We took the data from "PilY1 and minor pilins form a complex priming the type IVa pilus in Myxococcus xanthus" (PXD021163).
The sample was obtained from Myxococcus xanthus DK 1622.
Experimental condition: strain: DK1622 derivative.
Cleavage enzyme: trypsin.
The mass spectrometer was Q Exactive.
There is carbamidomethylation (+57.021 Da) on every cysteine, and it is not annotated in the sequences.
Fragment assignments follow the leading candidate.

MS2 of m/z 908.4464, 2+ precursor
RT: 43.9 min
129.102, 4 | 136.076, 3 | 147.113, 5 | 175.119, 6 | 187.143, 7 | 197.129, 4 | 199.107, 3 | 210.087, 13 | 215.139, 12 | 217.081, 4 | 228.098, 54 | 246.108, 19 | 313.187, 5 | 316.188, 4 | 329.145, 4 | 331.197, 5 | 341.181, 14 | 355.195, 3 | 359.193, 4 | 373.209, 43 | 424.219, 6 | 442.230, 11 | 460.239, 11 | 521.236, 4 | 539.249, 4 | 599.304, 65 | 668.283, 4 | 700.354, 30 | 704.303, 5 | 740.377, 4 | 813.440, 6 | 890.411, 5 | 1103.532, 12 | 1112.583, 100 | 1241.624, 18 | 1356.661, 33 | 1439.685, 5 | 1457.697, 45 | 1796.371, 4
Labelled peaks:
y1: 147.113
y3: 373.209
y5: 599.304
y6: 700.354
y7: 813.440
y10: 1112.583
y11: 1241.624
y12: 1356.661
y13: 1457.697
b3: 246.108
b4: 359.193
b5: 460.239
b7: 704.303
y1-H2O: 129.102
y3-H2O: 355.195
y13-H2O: 1439.685
b3-H2O: 228.098
b4-H2O: 341.181
b5-H2O: 442.230
a4: 331.197
internal TL-CO: 187.143
internal TL-H2O: 197.129
internal PT: 199.107
internal TL: 215.139
internal TD: 217.081
internal TLT: 316.188
Rank 1: GSTLTDEPTTLTPEPEK [99%]
PTMs: none
Molecular formula: C77H126N18O32
Calculated monoisotopic mass: 1814.8786 Da
Precursor error: -0.2 ppm
Matched intensity: 88%
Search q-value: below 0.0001
Source protein: Glutathione hydrolase proenzyme (ggt, Q1DCI3)
Stretches of unproven order: G1-T3, P8-T10, P13-E14, P15-E16